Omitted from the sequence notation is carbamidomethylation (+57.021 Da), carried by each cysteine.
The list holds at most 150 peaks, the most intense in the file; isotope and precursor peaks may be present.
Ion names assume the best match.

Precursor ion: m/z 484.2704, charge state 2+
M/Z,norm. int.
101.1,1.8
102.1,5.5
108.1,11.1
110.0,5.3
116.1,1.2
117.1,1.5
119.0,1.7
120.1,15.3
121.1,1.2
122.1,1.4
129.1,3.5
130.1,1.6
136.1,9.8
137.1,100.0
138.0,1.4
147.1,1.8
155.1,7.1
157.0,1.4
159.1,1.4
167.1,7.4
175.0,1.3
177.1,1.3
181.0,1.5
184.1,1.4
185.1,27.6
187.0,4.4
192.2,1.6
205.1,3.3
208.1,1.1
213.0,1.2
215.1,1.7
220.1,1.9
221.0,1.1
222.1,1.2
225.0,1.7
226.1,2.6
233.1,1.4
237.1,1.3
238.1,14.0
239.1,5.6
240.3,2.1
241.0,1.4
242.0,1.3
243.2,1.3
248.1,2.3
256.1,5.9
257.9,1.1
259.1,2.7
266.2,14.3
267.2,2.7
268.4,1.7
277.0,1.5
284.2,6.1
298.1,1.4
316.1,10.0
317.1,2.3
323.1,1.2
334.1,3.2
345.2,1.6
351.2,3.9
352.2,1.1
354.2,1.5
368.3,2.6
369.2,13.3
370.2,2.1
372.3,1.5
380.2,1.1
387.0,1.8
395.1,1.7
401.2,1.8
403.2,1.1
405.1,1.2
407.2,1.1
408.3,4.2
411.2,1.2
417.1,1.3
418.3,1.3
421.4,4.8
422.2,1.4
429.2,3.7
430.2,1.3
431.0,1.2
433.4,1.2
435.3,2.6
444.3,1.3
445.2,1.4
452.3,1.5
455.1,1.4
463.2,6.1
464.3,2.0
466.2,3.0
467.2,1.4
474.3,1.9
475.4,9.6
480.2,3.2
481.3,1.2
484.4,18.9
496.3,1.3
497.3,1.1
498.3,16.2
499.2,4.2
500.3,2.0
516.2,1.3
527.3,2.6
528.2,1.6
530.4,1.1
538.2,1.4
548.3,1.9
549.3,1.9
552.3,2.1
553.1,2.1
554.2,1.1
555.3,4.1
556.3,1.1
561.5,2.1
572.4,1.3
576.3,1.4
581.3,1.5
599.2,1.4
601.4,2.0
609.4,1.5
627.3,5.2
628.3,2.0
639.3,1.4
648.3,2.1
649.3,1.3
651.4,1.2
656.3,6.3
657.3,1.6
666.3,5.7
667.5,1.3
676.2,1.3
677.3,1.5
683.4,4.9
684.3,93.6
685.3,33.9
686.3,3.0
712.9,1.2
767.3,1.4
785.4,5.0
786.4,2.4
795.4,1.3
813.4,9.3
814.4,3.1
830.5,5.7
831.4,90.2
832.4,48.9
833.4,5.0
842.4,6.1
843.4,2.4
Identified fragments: Imm-F = 120.1, y1-H2O+ = 167.1, y1+ = 185.1, y2-H2O+ = 238.1, b2-H2O+ = 266.2, b2+ = 284.2, y3-H2O+ = 351.2, y3-H2O+ iso1 = 352.2, y3+ = 369.2, y3+ iso1 = 370.2, prec-H2O++ = 475.4, y4-H2O+ = 480.2, y4-H2O+ iso1 = 481.3, y4+ = 498.3, y4+ iso1 = 499.2, y5+ = 627.3, y5+ iso1 = 628.3, y6-H2O+ = 666.3, y6-H2O+ iso1 = 667.5, y6+ = 684.3, y6+ iso1 = 685.3, y7-H2O+ = 813.4, y7+ = 831.4, y7+ iso1 = 832.4
Interpretation: K[Label:13C(6)15N(2)]FGEEIAR[Label:13C(6)15N(4)]
Confidence: 99%
Also possible: none found
Formula: C30[13C]12H68N6[15N]6O13
Theoretical neutral mass: 966.5253 Da
Precursor mass error: +0.9 ppm
From protein: Programmed cell death 6-interacting protein (PDCD6IP, Q8WUM4)
Protein's organism: Homo sapiens
Observed mass: 966.526 Da

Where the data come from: The sample was sourced from Homo sapiens. The data come from Orbitrap Fusion. Expect fragment mass errors of up to 0.5 m/z.